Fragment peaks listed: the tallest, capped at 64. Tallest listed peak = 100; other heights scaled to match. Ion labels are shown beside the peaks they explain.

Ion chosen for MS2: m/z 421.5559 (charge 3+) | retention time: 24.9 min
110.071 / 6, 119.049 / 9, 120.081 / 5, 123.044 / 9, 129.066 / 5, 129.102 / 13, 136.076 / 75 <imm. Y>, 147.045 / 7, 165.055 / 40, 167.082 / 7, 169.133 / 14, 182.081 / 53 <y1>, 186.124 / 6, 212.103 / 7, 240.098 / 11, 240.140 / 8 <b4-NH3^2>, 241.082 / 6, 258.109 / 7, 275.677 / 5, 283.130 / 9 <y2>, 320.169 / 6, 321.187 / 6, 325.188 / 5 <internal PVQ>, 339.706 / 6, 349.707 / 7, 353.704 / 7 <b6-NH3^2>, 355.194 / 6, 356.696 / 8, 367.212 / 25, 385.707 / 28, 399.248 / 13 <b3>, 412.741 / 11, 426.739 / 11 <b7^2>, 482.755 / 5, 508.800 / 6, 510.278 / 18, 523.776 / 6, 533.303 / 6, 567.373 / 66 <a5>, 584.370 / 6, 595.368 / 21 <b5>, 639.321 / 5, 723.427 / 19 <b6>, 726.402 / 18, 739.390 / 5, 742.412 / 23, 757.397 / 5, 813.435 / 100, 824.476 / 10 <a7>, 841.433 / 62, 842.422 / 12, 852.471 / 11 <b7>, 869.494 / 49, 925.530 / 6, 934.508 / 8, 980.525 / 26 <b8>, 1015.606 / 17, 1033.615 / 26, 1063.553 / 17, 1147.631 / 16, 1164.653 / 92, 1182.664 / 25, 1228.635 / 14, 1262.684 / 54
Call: RKNPVQEQTY, 0.99
Calculated mass: 1261.6415 Da | Precursor error: +3.5 ppm | Matched intensity: 28% | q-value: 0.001 | Neutral mass: 1261.646 Da | Residues whose order the peaks leave open: R1-N3, P4-V5

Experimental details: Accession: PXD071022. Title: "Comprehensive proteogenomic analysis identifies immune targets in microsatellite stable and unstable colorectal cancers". The sample was obtained from Homo sapiens. HLA class I immunopeptidomics of primary colorectal tumours was combined with matched RNA-seq. The aim was to find tumour-associated and aberrantly expressed tumour-specific antigens, and to test whether microsatellite-stable tumours are antigen poor compared with microsatellite-unstable ones. Each tumour gave one immunoprecipitation, injected twice. Frozen tumour tissue was homogenised and lysed in CHAPS. MHC I complexes were immunoprecipitated with W6/32, eluted with acid and peptides desalted on C18 stage tips. Runs used a nanoLC Aurora 25 cm C18 column with a 106 min gradient on an Orbitrap Ascend in DDA mode. Experimental condition: material: primary tumor tissue (colon); clinical group: colorectal adenocarcinoma; extract: HLA class I peptides (W6/32 immunoprecipitation). No protease was added before measurement. The experiment used Orbitrap Ascend as its mass spectrometer.